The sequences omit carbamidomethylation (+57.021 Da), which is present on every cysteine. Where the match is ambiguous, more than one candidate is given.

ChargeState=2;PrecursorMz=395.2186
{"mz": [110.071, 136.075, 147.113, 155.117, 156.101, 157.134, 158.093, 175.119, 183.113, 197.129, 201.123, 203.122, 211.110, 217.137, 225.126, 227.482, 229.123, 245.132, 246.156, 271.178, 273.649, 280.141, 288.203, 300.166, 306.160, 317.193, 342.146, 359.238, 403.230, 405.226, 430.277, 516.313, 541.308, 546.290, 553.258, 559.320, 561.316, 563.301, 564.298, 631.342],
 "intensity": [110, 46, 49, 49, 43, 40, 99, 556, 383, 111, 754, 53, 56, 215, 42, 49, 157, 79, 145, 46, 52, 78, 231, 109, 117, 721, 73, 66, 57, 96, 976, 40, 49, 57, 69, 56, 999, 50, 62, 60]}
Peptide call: EVMLAAR
Conf.: 0.99
Could also be: none found
Formula: C33H60N10O10S
Calculated mass: 788.4215 Da
Intensity explained: 67%
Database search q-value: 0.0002
Protein's organism: Bos taurus
Neutral mass: 788.423 Da
Order not shown by the fragments: E1-V2
Annotated peaks: 175.119 (y1), 246.156 (y2), 317.193 (y3), 430.277 (y4), 561.316 (y5), 158.093 (y1-NH3), 300.166 (y3-NH3), 211.110 (b2-H2O), 342.146 (b3-H2O), 201.123 (a2), 217.137 (ML-CO internal), 245.132 (ML internal)
Likely co-fragmented peptide: AAHLCAEAALR [z=3] - 280.141 (b3), 288.203 (y2), 359.238 (y3), 553.258 (b5), 559.320 (y5)

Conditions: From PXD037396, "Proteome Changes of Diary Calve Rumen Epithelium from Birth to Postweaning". The analysed material came from Bos taurus. Experimental condition: strain: Holstein; material: rumen epithelium. Enzyme used for proteolysis: trypsin. The instrument in this experiment was Q Exactive HF; ions were fragmented by HCD.